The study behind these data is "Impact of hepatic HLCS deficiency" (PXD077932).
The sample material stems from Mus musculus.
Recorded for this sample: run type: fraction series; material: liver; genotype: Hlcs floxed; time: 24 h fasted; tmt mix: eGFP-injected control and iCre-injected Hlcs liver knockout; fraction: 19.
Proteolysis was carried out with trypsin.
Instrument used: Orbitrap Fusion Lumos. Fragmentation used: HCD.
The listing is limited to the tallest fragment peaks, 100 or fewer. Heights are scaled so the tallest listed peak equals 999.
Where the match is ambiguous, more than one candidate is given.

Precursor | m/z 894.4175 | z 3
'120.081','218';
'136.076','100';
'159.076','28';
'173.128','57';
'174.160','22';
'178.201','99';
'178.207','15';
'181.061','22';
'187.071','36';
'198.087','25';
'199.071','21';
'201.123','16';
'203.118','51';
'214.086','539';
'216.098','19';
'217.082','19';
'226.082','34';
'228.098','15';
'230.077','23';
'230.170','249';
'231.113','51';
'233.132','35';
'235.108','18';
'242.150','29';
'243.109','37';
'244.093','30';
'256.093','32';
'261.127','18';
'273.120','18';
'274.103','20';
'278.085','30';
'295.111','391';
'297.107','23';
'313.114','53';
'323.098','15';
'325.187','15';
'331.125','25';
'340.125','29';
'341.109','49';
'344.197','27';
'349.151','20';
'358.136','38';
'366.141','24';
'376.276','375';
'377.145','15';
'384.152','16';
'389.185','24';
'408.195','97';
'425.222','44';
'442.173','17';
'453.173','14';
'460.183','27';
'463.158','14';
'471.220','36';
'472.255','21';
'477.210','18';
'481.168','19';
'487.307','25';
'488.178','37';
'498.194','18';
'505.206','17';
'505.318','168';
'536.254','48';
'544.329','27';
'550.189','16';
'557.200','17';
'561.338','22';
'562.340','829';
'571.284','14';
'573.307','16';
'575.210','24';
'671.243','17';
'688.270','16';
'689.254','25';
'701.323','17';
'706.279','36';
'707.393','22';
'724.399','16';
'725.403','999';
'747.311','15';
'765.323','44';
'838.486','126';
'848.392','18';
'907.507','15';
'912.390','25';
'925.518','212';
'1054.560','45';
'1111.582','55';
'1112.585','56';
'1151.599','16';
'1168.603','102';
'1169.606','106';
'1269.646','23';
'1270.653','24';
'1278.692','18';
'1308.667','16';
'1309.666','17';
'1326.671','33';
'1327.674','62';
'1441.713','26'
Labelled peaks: y1 +K(tmt) 376.28, y2 +E 505.32, y3 +G 562.34, y4 +Y 725.40, y5 +I 838.49, y6 +S 925.52, y7 +E 1054.56, y8 +G 1111.58, y9 +G 1168.60, y10 +T 1269.65, y11 +G 1326.67, b2 +FM(ox) 295.11, b3 +I 408.20, b4 +Q 536.25, b7 +GGD 765.32, b8 +F 912.39, y2-H2O 487.31, y3-H2O 544.33, y4-H2O 707.39, y6-H2O 907.51, y11-H2O 1308.67, b2-CH4SO 231.11, b3-CH4SO 344.20, b4-CH4SO 472.26, b7-CH4SO 701.32, b7-H2O 747.31, b8-CH4SO 848.39, internal GT 159.08, internal SI-CO 173.13, internal GE 187.07, internal GTG-H2O 198.09, internal ES-H2O 199.07, internal SI 201.12, internal GTG 216.10, internal ES 217.08, internal GGE-H2O 226.08, internal GGD 230.08, internal M(ox)I-CO 233.13, internal FS 235.11, internal IQ 242.15, internal NQ 243.11, internal GGE 244.09, internal GES-H2O 256.09, internal M(ox)I 261.13, internal NGT 273.12, internal GES 274.10, internal GGES 331.13, internal FSN 349.15, internal QGGD 358.14, internal GGDF 377.15, internal M(ox)IQ 389.19, internal FSNQ 477.21, immonium F 120.08, immonium Y 136.08, cleaved tag 230.17, y8 isotope 1112.59, y9 isotope 1169.61, y10 isotope 1270.65, y11-H2O isotope 1309.67
Plausible peptides:
1) FM(ox)IQGGDFSNQNGTGGESIYGEK(tmt) 0.99
Elemental formula: C112[13C]4H174N29[15N]O41S; Matched intensity: 77%; Cleavages seen: 16 of 22; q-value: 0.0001; Protein match: Peptidyl-prolyl cis-trans isomerase D (Ppid, Q9CR16); Taxon: Mus musculus; Measured neutral mass: 2680.231 Da